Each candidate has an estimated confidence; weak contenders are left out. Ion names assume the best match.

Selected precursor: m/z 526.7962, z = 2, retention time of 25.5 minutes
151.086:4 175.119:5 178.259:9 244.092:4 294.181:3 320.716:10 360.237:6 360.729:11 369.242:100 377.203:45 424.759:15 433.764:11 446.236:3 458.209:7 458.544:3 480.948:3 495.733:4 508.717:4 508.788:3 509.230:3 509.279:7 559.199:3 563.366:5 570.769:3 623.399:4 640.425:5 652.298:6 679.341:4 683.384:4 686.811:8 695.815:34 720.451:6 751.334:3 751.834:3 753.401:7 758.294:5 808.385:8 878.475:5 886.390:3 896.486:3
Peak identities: y1 +R at 175.119, y5 at 640.425, y5 2+ at 320.716, y6 2+ +P at 369.242, y7 2+ +E at 433.764, b8 at 878.475, y5-NH3 at 623.399, y6-NH3 at 720.451, y6-NH3 2+ at 360.729, y7-H2O 2+ at 424.759, internal PPIVR at 563.366
Proposed sequence: GEEPPIVRR
Conf.: 0.99
Theoretical neutral mass: 1051.5774 Da; Backbone bonds with an ion: 4 of 8; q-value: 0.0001; Order taken from the database: G1-E2, P5-R8

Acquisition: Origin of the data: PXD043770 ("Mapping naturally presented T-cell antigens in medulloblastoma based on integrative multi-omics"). The sample is from Homo sapiens. Sample details: material: brain tumor tissue; clinical group: medulloblastoma; extract: HLA class I immunoprecipitation (W6/32). Measurement was carried out with no protease digestion. The measurements used Orbitrap Fusion Lumos as the mass spectrometer and CID for fragmentation.